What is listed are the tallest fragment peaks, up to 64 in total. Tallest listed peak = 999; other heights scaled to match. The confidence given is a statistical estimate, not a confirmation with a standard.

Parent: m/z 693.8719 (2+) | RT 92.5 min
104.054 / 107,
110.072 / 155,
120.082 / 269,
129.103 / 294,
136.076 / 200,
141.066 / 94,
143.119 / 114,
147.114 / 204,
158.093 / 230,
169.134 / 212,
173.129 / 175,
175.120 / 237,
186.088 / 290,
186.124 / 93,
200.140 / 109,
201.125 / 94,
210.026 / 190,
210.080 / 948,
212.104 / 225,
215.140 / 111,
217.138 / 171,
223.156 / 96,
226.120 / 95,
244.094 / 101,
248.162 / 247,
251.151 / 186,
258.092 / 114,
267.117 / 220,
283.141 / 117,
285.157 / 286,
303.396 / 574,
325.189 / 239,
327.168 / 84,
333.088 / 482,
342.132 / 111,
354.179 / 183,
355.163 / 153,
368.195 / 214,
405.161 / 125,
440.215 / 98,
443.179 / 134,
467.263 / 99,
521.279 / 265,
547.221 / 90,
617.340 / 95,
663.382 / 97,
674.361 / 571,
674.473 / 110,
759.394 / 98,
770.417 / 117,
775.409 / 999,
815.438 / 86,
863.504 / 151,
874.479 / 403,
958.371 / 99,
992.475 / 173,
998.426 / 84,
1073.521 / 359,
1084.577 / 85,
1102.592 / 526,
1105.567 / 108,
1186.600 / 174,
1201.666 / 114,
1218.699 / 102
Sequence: unidentified

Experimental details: The biological source of the sample is Drosophila melanogaster. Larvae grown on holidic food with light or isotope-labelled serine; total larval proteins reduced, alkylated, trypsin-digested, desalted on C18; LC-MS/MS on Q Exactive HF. The proteins were cleaved with trypsin. Ion dissociation was performed by HCD.